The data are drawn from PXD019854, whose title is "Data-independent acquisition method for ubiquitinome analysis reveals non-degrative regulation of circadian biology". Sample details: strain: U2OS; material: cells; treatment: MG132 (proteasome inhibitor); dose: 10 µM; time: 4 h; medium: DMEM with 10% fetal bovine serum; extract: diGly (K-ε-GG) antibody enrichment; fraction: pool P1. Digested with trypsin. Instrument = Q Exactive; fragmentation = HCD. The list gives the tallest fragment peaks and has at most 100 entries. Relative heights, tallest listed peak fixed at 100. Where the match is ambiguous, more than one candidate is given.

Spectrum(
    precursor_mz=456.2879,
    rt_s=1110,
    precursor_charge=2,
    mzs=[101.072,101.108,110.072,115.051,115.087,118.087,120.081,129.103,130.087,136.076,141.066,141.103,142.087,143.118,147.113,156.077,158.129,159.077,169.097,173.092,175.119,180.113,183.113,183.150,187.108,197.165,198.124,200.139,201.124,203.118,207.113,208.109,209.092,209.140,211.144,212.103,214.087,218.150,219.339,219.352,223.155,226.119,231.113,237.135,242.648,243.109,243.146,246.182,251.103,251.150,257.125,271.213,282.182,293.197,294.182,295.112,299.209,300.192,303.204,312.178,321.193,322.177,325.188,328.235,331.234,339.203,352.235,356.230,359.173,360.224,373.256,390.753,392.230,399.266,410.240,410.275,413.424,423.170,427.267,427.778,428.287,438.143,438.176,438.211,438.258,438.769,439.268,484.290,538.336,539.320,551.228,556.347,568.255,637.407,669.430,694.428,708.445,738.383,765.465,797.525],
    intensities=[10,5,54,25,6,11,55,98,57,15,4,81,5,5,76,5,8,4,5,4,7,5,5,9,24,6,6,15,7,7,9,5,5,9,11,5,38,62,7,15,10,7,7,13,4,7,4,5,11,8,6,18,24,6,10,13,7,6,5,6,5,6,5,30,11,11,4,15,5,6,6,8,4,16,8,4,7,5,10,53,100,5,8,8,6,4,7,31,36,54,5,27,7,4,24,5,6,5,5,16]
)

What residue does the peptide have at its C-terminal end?
Lysine, i.e. K.

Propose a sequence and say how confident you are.
K[GG]IQPLAK
How sure: 99%
Close rivals: nothing close

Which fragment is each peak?
* 101.072 = Imm-Q
* 101.108 = Imm-K
* 129.103 = y1-H2O
* 130.087 = y1-NH3
* 147.113 = y1
* 200.139 = y2-H2O
* 201.124 = y2-NH3
* 218.150 = y2
* 282.182 = internal PLA
* 328.235 = a2
* 331.234 = y3
* 339.203 = b2-NH3
* 356.230 = b2
* 410.240 = internal QPLA
* 410.275 = y4-H2O
* 428.287 = y4
* 484.290 = b3
* 539.320 = y5-NH3
* 556.347 = y5
* 669.430 = y6
* 694.428 = b5
* 765.465 = b6

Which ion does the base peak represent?
At m/z 428.287 the ion is y4, which denotes the last 4 residues (PLAK), charge 1+.